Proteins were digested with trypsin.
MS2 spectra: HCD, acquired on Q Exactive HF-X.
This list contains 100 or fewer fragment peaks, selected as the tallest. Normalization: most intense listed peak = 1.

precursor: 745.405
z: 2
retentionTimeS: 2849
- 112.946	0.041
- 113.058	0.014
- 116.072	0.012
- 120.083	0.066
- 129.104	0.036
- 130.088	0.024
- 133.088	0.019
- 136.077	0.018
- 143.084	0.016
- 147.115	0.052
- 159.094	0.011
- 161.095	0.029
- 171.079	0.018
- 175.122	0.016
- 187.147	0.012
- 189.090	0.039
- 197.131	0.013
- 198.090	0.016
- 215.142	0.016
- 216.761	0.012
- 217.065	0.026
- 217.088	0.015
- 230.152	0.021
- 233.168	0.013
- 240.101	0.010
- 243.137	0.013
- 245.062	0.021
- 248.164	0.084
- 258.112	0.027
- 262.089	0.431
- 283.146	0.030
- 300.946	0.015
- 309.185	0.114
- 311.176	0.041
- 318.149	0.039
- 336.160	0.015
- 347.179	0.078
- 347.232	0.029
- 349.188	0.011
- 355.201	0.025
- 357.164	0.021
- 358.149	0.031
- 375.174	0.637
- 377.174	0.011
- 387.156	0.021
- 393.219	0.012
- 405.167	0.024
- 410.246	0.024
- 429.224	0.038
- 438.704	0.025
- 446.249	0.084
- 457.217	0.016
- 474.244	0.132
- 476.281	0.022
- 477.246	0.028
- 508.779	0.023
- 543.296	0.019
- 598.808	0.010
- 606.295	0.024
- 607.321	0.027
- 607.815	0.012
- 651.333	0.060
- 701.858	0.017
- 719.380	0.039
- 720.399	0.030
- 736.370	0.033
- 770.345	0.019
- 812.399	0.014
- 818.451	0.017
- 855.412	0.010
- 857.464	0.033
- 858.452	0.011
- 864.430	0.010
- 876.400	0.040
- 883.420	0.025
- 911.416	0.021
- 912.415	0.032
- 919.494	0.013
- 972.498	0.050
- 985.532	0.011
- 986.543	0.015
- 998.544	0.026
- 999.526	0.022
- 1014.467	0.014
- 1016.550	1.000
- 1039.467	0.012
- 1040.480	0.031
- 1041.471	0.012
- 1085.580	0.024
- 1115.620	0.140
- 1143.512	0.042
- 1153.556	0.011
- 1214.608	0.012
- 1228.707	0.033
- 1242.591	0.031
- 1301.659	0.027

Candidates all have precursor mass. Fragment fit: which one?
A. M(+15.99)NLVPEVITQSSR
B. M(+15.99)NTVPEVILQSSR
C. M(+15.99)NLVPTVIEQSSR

M(+15.99)NLVPTVIEQSSR, listed as C.

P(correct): 90%
Peak identities: 175.122 = y1 | 197.131 = int(VP) | 198.090 = b2-CH4SO | 215.142 = int(IE-CO) | 240.101 = int(EQ-H2O) | 243.137 = int(IE) | 245.062 = b2-NH3 | 258.112 = int(EQ) | 262.089 = b2 | 311.176 = b3-CH4SO | 347.179 = a3 | 349.188 = y3 | 357.164 = b3-H2O | 358.149 = b3-NH3 | 375.174 = b3 | 410.246 = b4-CH4SO | 446.249 = a4 | 457.217 = b4-NH3 | 474.244 = b4 | 477.246 = y4 | 508.779 = y9^2 | 606.295 = y5 | 719.380 = y6 | 818.451 = y7 | 919.494 = y8 | 998.544 = y9-H2O | 999.526 = y9-NH3 | 1016.550 = y9 | 1115.620 = y10 | 1228.707 = y11